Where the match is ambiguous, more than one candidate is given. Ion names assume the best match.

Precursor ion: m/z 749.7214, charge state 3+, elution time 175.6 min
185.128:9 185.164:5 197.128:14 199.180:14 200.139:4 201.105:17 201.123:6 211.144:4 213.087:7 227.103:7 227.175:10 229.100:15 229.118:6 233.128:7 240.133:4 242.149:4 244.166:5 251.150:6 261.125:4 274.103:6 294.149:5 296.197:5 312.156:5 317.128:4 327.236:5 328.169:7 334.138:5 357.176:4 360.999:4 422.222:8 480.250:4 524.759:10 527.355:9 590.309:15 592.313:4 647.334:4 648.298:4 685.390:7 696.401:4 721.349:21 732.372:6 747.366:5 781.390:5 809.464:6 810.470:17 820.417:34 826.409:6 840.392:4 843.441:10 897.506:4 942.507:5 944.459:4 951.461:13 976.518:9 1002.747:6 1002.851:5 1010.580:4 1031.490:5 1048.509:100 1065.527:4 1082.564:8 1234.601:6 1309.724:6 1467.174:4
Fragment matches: 185.128 [b(2)], 197.128 [internal VP], 199.180 [internal LL-CO], 201.105 [internal PM-CO], 227.175 [internal LL], 229.100 [internal PM], 242.149 [b(3)], 317.128 [internal MNA], 328.169 [internal VPM], 524.759 [y(9)^2+], 590.309 [y(5)], 696.401 [b(7)], 721.349 [y(6)], 820.417 [y(7)], 826.409 [b(8)-NH3], 843.441 [b(8)], 942.507 [b(9)], 951.461 [y(8)], 1031.490 [y(9)-NH3], 1048.509 [y(9)], 1082.564 [b(11)-H2O], 1234.601 [y(11)]
Putative peptide: LAGLLNNM(ox)VASVPMVMNAVMR
ID confidence: confident, 99%
PTMs: oxidation on M8; Mass error: +0.7 ppm; Matched intensity: 58%; Cleavages seen: 11 of 20; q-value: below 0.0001; Source protein: Large ribosomal subunit protein uL10 (rplJ, Q8KG17); Residues: 139-159; Protein's organism: Chlorobaculum tepidum; Order taken from the database: L1-A2, L4-N7, S11-V12, N17-R21

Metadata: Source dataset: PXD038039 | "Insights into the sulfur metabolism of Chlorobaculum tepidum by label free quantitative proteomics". Sampled organism(s): Chlorobaculum tepidum TLS. Conditions of this sample: material: whole cell lysate; time: 20 hours post incubation. Cleaved with trypsin. Precursor fragmentation: HCD.